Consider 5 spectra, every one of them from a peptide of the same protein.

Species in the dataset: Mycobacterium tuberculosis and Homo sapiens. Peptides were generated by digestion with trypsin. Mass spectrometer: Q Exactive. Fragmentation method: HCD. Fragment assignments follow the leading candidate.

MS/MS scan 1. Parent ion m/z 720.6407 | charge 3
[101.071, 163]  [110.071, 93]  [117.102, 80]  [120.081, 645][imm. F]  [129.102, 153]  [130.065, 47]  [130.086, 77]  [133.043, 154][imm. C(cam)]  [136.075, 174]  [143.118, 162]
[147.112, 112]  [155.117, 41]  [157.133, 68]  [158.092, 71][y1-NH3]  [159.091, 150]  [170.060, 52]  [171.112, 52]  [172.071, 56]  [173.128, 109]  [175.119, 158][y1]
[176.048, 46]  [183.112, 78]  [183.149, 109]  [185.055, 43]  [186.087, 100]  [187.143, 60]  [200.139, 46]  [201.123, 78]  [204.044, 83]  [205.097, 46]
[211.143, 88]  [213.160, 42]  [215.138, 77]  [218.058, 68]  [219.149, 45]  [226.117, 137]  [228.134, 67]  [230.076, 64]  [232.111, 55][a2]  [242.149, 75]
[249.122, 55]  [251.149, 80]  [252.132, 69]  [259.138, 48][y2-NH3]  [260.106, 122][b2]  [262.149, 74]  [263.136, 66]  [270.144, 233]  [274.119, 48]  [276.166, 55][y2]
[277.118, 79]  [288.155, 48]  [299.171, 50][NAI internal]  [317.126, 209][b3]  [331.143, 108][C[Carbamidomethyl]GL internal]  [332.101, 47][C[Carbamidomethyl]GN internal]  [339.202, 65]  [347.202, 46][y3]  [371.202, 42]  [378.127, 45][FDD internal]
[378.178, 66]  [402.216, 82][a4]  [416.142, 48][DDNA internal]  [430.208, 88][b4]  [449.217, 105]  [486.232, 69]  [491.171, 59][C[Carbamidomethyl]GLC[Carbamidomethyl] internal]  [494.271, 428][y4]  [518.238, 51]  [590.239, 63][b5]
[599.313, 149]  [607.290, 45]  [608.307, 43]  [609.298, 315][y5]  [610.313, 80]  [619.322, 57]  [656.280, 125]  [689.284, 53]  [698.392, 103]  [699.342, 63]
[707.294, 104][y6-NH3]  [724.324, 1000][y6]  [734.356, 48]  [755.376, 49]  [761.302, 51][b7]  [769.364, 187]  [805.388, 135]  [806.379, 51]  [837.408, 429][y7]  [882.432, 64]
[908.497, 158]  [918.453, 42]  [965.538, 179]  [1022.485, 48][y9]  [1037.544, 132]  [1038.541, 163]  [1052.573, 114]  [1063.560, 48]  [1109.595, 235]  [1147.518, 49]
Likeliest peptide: VC[Carbamidomethyl]GLC[Carbamidomethyl]GNFDDNAIN[Deamidated]DFATR
Est. probability: 0.99

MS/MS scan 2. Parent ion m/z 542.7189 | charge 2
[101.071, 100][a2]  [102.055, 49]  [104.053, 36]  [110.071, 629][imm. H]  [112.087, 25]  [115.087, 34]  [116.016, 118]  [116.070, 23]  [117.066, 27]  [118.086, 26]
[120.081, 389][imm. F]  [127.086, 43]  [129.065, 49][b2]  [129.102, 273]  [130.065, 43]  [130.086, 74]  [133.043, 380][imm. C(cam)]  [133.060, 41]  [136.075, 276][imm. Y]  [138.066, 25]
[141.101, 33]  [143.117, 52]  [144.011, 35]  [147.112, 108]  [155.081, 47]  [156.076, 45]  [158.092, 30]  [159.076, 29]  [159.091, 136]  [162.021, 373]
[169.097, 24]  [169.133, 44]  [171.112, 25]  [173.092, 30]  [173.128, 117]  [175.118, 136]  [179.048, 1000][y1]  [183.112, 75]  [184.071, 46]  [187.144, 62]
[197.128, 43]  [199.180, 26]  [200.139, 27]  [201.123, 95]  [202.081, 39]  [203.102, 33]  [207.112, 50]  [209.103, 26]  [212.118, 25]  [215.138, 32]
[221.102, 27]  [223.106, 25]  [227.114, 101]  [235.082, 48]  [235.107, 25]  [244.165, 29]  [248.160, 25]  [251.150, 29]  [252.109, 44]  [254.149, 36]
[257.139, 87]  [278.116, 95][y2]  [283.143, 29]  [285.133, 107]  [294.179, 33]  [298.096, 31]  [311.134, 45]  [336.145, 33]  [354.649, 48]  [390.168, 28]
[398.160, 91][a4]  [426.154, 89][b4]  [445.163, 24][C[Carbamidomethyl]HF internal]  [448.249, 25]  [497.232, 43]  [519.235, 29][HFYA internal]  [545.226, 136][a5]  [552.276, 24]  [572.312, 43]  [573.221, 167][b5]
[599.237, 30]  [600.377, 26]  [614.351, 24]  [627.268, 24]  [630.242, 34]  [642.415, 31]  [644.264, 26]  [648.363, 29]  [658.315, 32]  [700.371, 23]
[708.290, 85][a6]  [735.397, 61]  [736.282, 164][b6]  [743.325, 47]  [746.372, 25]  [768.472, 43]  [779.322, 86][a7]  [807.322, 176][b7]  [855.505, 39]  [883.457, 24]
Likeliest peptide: AGC[Carbamidomethyl]HFYAVC[Carbamidomethyl]
Est. probability: 0.98

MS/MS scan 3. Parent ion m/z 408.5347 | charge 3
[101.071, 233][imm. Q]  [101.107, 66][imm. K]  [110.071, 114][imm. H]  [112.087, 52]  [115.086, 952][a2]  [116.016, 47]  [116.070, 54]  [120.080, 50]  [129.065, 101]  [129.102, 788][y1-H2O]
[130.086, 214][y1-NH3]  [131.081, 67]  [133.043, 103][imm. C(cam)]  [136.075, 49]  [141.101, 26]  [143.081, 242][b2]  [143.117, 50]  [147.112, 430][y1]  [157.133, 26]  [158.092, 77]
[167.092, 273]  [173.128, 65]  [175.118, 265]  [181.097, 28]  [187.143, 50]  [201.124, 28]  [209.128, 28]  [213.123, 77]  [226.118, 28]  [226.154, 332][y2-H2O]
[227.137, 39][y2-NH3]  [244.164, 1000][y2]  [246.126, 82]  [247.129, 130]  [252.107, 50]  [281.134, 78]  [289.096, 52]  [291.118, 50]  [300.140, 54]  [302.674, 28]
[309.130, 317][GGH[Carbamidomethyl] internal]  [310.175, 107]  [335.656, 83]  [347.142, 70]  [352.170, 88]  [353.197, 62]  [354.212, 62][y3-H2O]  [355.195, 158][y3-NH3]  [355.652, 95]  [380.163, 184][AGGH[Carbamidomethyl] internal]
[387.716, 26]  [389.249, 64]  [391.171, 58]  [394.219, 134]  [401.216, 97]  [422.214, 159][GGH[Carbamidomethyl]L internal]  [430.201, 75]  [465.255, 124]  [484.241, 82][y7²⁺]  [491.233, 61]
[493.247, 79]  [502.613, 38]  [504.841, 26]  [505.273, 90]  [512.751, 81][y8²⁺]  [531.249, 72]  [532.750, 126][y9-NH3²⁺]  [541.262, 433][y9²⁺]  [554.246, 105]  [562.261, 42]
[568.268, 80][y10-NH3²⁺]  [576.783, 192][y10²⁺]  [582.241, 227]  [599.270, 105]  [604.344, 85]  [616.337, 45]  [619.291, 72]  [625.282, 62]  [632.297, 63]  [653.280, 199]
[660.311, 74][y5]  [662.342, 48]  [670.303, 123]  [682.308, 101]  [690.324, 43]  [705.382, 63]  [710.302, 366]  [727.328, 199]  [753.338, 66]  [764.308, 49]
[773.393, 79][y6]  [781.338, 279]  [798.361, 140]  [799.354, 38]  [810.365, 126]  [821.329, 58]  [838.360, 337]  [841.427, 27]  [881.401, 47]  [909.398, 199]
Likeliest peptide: AAGGH[Carbamidomethyl]LC[Carbamidomethyl]QQPK
Est. probability: 0.90

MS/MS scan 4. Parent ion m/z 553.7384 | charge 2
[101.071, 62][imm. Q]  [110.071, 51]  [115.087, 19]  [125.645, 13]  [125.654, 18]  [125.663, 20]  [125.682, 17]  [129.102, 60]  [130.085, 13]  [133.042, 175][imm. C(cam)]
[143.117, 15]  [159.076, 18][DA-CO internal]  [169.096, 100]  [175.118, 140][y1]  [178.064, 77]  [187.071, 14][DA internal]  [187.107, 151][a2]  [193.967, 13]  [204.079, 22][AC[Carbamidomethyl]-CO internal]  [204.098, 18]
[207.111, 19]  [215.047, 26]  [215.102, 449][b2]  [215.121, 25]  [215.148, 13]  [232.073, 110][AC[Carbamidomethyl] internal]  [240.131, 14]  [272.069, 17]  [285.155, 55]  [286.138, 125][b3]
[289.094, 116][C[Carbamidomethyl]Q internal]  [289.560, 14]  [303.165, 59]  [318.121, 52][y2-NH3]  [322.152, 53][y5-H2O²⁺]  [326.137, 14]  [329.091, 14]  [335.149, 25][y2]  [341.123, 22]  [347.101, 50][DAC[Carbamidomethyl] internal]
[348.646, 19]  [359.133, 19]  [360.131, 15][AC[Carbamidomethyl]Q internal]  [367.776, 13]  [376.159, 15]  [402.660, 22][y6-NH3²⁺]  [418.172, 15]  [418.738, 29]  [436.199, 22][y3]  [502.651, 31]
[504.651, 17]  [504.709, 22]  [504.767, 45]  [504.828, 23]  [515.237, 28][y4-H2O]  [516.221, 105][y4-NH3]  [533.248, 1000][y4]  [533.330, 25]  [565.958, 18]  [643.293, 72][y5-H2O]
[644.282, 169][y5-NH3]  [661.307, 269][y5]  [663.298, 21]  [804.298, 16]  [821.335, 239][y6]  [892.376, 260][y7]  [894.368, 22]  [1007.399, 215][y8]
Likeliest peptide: VDAC[Carbamidomethyl]QPTC[Carbamidomethyl]R
Est. probability: 0.99

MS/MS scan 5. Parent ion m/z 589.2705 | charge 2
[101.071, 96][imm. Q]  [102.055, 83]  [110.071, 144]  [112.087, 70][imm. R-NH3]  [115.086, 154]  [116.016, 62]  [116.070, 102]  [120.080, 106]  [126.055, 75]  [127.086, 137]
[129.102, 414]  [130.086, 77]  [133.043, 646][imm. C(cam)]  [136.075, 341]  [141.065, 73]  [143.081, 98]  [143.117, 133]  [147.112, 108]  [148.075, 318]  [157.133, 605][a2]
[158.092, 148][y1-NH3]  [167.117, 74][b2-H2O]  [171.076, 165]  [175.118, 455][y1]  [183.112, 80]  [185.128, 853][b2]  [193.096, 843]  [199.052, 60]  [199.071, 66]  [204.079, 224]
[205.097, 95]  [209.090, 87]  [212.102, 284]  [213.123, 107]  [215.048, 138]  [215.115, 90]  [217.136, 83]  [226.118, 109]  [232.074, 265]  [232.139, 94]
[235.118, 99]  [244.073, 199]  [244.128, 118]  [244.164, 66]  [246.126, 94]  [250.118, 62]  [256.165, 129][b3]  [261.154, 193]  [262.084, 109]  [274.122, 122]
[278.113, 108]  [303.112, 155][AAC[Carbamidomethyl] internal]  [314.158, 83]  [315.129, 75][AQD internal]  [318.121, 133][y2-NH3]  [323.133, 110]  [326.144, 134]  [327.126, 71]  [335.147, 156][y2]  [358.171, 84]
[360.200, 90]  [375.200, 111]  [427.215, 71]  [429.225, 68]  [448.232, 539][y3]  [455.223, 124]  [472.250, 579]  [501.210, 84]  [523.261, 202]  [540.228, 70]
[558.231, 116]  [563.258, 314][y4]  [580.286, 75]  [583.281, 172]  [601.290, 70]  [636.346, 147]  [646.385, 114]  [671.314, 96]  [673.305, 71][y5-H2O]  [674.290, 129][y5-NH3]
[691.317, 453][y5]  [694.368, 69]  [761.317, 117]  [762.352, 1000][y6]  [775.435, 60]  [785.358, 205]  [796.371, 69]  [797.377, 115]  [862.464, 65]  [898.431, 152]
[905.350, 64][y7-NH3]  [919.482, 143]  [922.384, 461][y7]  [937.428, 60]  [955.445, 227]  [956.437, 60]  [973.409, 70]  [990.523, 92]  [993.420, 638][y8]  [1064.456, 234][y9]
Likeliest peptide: LAAC[Carbamidomethyl]AQDLC[Carbamidomethyl]R
Est. probability: 0.90

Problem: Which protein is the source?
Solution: Mucin-5B (MUC5B, Q9HC84, Homo sapiens).